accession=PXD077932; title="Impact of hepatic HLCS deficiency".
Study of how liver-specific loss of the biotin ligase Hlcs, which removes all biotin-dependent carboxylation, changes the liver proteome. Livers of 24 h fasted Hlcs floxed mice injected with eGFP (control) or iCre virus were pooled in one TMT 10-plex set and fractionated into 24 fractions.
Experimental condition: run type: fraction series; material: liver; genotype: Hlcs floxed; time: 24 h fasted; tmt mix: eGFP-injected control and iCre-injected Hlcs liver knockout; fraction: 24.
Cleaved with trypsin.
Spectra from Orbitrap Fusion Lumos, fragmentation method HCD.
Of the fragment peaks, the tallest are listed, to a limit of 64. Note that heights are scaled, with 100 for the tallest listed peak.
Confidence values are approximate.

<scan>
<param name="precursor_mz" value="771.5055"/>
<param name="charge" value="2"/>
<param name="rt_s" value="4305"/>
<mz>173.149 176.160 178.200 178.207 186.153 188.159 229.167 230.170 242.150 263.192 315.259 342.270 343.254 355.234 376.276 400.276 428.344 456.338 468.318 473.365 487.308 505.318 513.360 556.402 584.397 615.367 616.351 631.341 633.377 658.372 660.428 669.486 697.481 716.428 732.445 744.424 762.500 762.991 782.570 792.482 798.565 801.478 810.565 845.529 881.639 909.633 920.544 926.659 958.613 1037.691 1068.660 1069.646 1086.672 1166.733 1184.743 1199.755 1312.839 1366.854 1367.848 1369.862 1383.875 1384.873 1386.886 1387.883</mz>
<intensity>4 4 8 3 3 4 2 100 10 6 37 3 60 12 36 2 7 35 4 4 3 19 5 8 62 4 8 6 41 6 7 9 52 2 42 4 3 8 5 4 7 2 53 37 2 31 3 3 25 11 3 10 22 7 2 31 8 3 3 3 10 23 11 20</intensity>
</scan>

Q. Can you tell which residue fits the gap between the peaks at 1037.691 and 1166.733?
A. That is a gap of 129.042, so it matches glutamate (E) (residue mass 129.043).

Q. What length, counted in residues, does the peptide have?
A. 9 residues.

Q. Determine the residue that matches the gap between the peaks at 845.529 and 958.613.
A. Spacing 113.084 -> leucine or isoleucine (L/I), residue mass 113.084.

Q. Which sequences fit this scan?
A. [+229.1629]-IIQLLVQEK[+229.1629]
Reliability: almost certain

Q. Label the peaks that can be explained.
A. 230.170 whole tag, 242.150 IQ internal, 315.259 a1, 343.254 b1, 355.234 IQL internal, 376.276 y1, 428.344 a2, 456.338 b2, 468.318 IQLL internal, 487.308 y2-H2O, 505.318 y2, 556.402 a3, 584.397 b3, 615.367 y3-H2O, 616.351 y3-NH3, 633.377 y3, 669.486 a4, 697.481 b4, 732.445 y4, 762.500 precursor-H2O^2, 762.991 precursor-NH3^2, 782.570 a5, 810.565 b5, 845.529 y5, 881.639 a6, 909.633 b6, 958.613 y6, 1037.691 b7, 1068.660 y7-H2O, 1069.646 y7-NH3, 1086.672 y7, 1166.733 b8, 1199.755 y8

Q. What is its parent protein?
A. 3 beta-hydroxysteroid dehydrogenase/Delta 5-->4-isomerase type 3 (Hsd3b3, P26150), residues 19 to 27.